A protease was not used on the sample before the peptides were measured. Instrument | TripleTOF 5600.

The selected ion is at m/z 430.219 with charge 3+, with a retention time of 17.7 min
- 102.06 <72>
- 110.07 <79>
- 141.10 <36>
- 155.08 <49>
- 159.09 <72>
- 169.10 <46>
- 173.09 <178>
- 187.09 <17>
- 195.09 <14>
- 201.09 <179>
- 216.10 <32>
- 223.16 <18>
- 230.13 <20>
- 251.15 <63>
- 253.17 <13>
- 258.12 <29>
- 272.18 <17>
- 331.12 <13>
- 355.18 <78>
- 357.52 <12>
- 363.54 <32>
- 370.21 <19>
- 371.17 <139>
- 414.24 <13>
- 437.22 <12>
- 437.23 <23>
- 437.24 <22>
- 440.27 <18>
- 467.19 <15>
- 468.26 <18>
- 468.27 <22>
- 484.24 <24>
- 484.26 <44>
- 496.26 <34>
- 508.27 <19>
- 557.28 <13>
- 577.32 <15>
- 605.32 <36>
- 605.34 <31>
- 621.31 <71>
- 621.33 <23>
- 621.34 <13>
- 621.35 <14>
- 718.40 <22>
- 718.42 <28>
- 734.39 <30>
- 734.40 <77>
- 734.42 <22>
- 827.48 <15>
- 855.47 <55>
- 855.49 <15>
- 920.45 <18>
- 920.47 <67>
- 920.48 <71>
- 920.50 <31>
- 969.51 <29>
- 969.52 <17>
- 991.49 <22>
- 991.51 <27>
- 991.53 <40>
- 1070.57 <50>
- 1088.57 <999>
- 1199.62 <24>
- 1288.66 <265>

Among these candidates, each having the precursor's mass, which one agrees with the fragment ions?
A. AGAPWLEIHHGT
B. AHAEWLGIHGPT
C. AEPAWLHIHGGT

Candidate C: AEPAWLHIHGGT.

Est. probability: 0.99
Ions assigned:
371.17,y4
484.24,y5
621.31,y6
734.40,y7
920.47,y8
991.51,y9
496.26,y9^2+
1088.57,y10
201.09,b2
216.10,y3-18
1070.57,y10-18
1199.62,y11-18
173.09,a2
1288.66,p
141.10,int PA-28
169.10,int PA
195.09,int HG
223.16,int LH-28
230.13,int AW-28
251.15,int LH
258.12,int AW
355.18,int PAW
437.23,int WLH
468.27,int PAWL
508.27,int AWLH
605.32,int PAWLH
718.40,int PAWLHI
159.09,Imm-W